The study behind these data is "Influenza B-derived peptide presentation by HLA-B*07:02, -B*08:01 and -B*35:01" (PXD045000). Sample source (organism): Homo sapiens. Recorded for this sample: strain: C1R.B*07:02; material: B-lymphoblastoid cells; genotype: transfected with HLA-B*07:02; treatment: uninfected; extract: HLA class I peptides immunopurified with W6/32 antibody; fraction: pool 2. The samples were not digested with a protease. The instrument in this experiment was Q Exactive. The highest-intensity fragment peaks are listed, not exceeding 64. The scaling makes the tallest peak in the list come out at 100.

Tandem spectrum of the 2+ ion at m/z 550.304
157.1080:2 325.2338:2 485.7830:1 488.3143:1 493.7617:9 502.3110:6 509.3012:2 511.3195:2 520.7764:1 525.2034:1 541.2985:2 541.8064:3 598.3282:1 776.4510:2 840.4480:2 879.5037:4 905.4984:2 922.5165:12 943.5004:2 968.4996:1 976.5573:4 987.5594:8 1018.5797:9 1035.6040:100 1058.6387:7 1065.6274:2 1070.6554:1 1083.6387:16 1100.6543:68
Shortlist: {"RPVM[+15.9949]PSRQI": 0.80, "RMGPRSPSVI": 0.10}
Another sequence also explains some of the peaks.
Precursor neutral mass: 1098.593 Da
What each peak is for the leading candidate:
325.2338: a3
541.2985: p-H2O++
776.4510: b7-CH4SO
840.4480: b7
879.5037: y8-CH4SO
943.5004: y8
968.4996: b8